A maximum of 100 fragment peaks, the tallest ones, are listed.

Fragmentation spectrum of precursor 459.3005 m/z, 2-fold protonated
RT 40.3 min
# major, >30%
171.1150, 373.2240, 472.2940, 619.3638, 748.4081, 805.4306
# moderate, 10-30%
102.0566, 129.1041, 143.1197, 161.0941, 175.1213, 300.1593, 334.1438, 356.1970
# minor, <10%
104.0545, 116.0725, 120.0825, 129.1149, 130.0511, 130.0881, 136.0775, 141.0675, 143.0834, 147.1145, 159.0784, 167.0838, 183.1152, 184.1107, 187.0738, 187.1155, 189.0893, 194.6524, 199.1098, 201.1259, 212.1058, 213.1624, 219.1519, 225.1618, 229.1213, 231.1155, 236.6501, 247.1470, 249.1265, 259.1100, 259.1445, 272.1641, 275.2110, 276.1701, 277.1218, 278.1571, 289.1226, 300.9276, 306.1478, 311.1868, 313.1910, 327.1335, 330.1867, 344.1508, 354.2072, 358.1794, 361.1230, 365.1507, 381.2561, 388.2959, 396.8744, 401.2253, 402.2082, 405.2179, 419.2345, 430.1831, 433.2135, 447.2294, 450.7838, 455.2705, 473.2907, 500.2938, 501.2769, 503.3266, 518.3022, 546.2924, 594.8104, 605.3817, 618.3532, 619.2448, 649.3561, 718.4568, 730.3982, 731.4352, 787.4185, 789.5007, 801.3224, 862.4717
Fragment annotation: {"147.1145": "y1", "278.1571": "y2", "718.4568": "y6", "789.5007": "y7", "130.0881": "y1-NH3", "373.2240": "y3-H2O", "183.1152": "b2-NH3", "450.7838": "p-NH3++", "104.0545": "M immonium"}
Candidate: KAILTIMK
ID confidence: 90%
Modifications: none
Chemical formula: C42H80N10O10S
Theoretical neutral mass: 916.5780 Da
Explained intensity: 17%
Residues the ladder does not order: I3-I6

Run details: The protease used was trypsin. Instrument = Q Exactive HF-X; fragmentation = HCD.